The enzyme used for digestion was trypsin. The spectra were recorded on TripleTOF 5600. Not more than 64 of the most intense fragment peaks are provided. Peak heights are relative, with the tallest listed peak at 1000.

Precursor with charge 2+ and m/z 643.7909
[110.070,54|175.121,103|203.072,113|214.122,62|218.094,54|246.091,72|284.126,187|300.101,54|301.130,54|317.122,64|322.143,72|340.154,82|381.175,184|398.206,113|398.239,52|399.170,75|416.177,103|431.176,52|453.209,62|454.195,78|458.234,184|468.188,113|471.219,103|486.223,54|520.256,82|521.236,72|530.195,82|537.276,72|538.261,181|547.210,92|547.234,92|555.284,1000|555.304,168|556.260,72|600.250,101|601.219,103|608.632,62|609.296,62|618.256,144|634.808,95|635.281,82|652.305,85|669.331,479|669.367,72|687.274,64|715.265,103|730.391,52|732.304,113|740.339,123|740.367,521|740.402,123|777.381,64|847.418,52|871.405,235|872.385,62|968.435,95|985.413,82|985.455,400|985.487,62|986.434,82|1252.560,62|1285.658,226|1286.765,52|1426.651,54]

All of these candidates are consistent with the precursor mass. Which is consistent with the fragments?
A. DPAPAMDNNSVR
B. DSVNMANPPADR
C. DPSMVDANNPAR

The answer is B. Ion matches (b and y): 3 for A, 11 for B and 1 for C.

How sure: 99%
Annotated peaks: 175.121 y1, 218.094 internal NM-CO, 246.091 internal NM, 284.126 b3-H2O, 381.175 internal PPAD, 416.177 b4, 458.234 y4, 530.195 b5-NH3, 537.276 y5-H2O, 538.261 y5-NH3, 547.210 b5, 555.284 y5, 600.250 b6-H2O, 601.219 b6-NH3, 618.256 b6, 635.281 p-NH3++, 652.305 y6-NH3, 669.331 y6, 715.265 b7-NH3, 732.304 b7, 740.367 y7, 871.405 y8, 968.435 y9-NH3, 985.455 y9